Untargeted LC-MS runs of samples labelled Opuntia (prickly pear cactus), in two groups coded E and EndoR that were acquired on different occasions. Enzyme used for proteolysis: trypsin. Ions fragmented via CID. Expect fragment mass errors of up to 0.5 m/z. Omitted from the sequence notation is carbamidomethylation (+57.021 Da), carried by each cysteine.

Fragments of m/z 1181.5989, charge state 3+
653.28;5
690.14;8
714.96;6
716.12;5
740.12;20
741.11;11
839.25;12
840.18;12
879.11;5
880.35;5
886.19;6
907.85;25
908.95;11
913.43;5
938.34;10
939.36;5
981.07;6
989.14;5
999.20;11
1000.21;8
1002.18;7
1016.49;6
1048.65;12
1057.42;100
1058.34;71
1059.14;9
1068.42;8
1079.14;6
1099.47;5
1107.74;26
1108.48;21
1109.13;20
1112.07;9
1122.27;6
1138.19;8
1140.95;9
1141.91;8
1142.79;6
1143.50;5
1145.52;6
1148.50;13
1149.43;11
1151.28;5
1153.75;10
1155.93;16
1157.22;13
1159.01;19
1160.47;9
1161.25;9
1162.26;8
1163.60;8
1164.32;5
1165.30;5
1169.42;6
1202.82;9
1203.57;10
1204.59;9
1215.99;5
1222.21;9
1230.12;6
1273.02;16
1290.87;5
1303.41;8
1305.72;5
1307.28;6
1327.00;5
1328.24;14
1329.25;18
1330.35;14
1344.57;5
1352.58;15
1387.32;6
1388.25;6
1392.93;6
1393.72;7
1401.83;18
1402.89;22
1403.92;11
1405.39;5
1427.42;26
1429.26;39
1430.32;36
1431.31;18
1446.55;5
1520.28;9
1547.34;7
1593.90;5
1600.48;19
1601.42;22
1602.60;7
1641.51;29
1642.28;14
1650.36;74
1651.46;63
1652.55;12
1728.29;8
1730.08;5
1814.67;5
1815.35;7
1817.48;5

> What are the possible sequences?
KIEM[Oxidation]TAPVITEVTPSDGPLCQSSFVVSFYVPK 0.99

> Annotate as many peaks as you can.
y5 653.28
y7 839.25
y16++ 907.85
y8 938.34
y8 iso1 939.36
y19-H2O++ 1048.65
y19++ 1057.42
y20++ 1108.48
y22++ 1222.21
y23++ 1273.02
b24++ 1303.41
y24++ 1329.25
b25++ 1352.58
y26++ 1427.42
b30-H2O++ 1641.51
b30++ 1650.36